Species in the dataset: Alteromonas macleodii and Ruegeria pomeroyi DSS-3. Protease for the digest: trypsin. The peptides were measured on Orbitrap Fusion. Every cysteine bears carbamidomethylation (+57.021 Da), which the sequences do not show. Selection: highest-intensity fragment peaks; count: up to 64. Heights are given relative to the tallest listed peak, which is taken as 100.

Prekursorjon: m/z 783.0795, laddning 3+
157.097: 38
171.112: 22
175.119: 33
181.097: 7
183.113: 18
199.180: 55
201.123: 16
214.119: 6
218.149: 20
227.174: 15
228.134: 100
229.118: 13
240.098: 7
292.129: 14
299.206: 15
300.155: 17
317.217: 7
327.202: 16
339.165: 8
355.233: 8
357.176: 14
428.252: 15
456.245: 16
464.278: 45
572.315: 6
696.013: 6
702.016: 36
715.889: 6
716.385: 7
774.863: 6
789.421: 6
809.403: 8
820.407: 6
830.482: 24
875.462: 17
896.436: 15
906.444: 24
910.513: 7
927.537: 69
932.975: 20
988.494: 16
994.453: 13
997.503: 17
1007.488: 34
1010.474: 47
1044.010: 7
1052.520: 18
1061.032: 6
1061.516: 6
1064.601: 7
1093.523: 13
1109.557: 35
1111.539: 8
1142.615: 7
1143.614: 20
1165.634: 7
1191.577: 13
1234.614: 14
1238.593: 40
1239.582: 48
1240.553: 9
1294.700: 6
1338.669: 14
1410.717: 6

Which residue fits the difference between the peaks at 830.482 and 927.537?
Gap of 97.055 observed, consistent with residue mass 97.053 for proline (P).

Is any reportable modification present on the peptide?
No reportable modification.

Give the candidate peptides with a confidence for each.
LIQQDTAFHQTHPPGFLIQR (confident)

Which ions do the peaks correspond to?
ion	m/z
y8	927.537
a2	199.180
y8(2+)	464.278
y1	175.119
y7	830.482
y16(2+)	932.975
y18-NH3(2+)	1052.520
y15(2+)	875.462
y17-NH3(2+)	988.494
b2	227.174
b3	355.233
y9	1064.601
y10	1165.634
y12(2+) iso1	716.385
y8-NH3	910.513
y13(2+)	789.421
y12(2+)	715.889
y18(2+)	1061.032

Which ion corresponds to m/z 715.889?
It is y12(2+) at m/z 715.889: the last 12 residues (HQTHPPGFLIQR), charge 2+.

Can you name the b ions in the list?
b2 and b3.

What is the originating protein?
Efflux ABC transporter, transmembrane ATP-binding protein (SPO3030, Q5LP22, Ruegeria pomeroyi), residues 146 to 165.

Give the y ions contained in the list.
y1, y7, y8, y9, y10, y12, y13, y15, y16 and y18.